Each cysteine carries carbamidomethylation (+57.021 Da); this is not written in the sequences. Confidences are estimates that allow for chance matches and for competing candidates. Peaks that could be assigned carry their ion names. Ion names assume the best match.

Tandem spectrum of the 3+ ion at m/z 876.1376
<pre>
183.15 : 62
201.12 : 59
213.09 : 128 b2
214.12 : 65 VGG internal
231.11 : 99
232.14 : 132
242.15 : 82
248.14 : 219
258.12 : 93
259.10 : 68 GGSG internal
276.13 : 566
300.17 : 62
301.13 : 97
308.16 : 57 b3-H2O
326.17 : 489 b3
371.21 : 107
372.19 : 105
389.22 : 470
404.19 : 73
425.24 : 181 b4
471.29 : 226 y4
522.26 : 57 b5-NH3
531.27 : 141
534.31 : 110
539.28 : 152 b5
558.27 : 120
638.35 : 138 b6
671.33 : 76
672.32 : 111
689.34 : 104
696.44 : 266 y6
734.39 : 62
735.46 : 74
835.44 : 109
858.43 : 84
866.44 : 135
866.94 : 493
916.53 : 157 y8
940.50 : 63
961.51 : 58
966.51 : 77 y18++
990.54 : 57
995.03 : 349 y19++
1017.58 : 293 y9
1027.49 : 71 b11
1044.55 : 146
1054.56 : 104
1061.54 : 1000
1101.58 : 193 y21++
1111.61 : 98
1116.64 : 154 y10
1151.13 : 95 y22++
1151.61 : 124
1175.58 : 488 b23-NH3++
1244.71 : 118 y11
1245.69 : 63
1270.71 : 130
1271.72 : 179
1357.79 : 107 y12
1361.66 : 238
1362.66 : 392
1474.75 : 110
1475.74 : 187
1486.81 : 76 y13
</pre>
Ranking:
1) DPIVNVGGSGMLELQVTGYPKPNIK (prob. 0.99)
PTMs: none; Monoisotopic mass: 2625.3836 Da; Matched intensity: 37%; Organism: Psylliodes chrysocephalus; Precursor neutral mass: 2625.391 Da; Residues whose order the peaks leave open: D1-P2, G8-M11, G18-Y19, P20-K21, P22-K25
Likely co-fragmented peptide: QFLWNPETNQFLGR [z=2] - y2 232.14, b2 276.13, b3 389.22, b5 689.34, y6 734.39, y7 835.44, y9 1061.54, y11 1361.66, y12 1474.75

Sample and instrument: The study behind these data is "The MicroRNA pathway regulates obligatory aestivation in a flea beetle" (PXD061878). This one is from Psylliodes chrysocephalus. Sample conditions: material: whole body, adult females (pool of 4). Enzyme: trypsin. Run on Q Exactive, fragmented with HCD.